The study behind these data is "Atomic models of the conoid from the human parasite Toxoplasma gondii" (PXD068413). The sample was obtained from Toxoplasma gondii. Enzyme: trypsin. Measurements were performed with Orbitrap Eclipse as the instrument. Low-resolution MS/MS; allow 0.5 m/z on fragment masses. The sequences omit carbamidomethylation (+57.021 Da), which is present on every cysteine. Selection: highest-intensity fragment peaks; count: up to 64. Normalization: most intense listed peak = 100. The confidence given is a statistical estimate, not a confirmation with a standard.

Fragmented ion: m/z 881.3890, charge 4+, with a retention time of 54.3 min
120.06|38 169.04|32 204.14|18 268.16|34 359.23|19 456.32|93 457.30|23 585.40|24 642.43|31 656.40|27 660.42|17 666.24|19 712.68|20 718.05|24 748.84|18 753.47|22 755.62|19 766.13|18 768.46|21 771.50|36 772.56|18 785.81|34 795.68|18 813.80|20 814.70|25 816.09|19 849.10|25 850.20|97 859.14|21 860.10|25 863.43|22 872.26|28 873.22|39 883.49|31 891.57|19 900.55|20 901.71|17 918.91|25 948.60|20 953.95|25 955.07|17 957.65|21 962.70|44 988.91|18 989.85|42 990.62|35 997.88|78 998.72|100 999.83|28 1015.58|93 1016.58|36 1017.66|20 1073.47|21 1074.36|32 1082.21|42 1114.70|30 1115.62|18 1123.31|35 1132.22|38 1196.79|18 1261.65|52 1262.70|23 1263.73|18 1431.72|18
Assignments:
mz,ion
120.06,Imm-F
359.23,y3
456.32,y4
457.30,y4 13C
585.40,y5
642.43,b19(3+)
656.40,y6
753.47,b7
771.50,y7
772.56,y7 13C
883.49,y8-17
900.55,y8
962.70,b19(2+)
997.88,b20(2+)
1015.58,y9
1016.58,y9 13C
1082.21,b22(2+)
1114.70,y10
1115.62,y10 13C
1261.65,y11
1262.70,y11 13C
1431.72,y13
Possible peptides:
1. QGTGYM[Oxidation]VGHHTMSSTM[Oxidation]GGAAPAVFVDEDAEPSPR, less likely
2. QGTGYM[Oxidation]VGHHTM[Oxidation]SSTMGGAAPAVFVDEDAEPSPR, less likely
3. QGTGYMVGHHTM[Oxidation]SSTM[Oxidation]GGAAPAVFVDEDAEPSPR, less likely
Source protein: Multi-pass transmembrane protein (TGME49_219270, A0A125YRY4)
Protein's organism: Toxoplasma gondii